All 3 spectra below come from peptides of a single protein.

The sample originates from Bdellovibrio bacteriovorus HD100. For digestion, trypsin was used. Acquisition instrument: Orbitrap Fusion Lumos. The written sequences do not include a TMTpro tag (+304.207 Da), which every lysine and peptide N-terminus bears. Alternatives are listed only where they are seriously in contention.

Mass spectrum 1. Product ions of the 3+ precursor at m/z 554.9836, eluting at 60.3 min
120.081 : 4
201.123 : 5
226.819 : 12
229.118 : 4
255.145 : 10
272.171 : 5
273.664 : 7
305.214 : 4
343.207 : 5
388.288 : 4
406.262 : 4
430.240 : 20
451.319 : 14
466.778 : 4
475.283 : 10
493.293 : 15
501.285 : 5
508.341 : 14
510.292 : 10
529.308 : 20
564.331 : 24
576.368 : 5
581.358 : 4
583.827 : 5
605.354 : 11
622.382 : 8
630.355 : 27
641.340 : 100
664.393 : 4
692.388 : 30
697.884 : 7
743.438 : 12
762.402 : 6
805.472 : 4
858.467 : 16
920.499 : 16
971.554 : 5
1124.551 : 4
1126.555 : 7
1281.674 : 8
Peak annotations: 272.17 (y2 +PR); 343.21 (y3 +A); 430.24 (y4 +S); 529.31 (y5 +V); 630.36 (y6 +T); 743.44 (y7 +L); 858.47 (y8 +D); 971.55 (y9 +L); 406.26 (b1 +T); 493.29 (b2 +S); 564.33 (b3 +A); 692.39 (b4 +Q); 805.47 (b5 +L); 920.50 (b6 +D); 255.15 (y2-NH3); 475.28 (b2-H2O); 664.39 (a4); 201.12 (int(TV)); 229.12 (int(LD)); 305.21 (whole tag)
Call: TSAQLDLTVSAPR
Estimated probability: 99%

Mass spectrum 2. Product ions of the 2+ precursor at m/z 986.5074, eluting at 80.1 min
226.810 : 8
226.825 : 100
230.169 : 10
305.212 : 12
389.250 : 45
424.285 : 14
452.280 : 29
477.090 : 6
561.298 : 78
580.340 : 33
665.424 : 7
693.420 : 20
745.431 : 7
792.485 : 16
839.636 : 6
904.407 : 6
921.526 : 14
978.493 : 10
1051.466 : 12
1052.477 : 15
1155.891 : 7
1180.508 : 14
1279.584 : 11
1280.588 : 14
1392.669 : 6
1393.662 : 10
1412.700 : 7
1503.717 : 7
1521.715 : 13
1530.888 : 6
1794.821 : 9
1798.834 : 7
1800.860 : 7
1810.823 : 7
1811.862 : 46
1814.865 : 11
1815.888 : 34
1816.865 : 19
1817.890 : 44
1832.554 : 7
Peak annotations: 389.25 (y3 +TLR); 561.30 (y5 +GD); 904.41 (y8 +NND); 1051.47 (y9 +F); 1180.51 (y10 +E); 1279.58 (y11 +V); 1392.67 (y12 +L); 452.28 (b1 +F); 580.34 (b2 +Q); 693.42 (b3 +L); 792.49 (b4 +V); 921.53 (b5 +E); 1503.72 (y13-NH3); 424.29 (a1); 665.42 (a3); 305.21 (whole tag); 1052.48 (y9+i); 1280.59 (y11+i); 1393.66 (y12+i)
Call: FQLVEFNNDGDTLR
Estimated probability: 99%

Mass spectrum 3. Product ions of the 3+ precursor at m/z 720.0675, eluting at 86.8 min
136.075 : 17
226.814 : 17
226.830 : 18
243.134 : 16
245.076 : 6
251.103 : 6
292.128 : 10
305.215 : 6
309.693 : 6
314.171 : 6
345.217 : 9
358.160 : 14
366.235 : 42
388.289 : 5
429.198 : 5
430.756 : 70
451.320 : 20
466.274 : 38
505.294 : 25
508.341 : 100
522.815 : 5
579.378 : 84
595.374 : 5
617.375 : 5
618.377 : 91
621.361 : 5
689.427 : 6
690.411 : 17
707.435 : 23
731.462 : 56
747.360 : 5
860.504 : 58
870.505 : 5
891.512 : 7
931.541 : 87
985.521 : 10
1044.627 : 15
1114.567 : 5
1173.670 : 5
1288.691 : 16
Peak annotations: 451.32 (y1 +K); 508.34 (y2 +G); 579.38 (y3 +A); 707.44 (y4 +Q); 870.51 (y5 +Y); 985.52 (y6 +D); 1114.57 (y7 +E); 505.29 (b2 +AE); 618.38 (b3 +I); 731.46 (b4 +I); 860.50 (b5 +E); 931.54 (b6 +A); 1044.63 (b7 +I); 1173.67 (b8 +E); 1288.69 (b9 +D); 689.43 (y4-H2O); 690.41 (y4-NH3); 243.13 (int(EI)); 245.08 (int(ED)); 292.13 (int(YQ)); 314.17 (int(IEA)); 358.16 (int(IED)); 429.20 (int(AIED)); 136.08 (imm(Y)); 305.22 (whole tag)
Call: AEIIEAIEDYQAGK
Estimated probability: 99%

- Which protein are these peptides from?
  Putative pirin-related protein (Bd0309, Q6MQZ2).

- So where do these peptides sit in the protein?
  TSAQLDLTVSAPR (180-192), FQLVEFNNDGDTLR (213-226), AEIIEAIEDYQAGK (259-272).

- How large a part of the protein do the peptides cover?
  41 of its 274 residues (15%).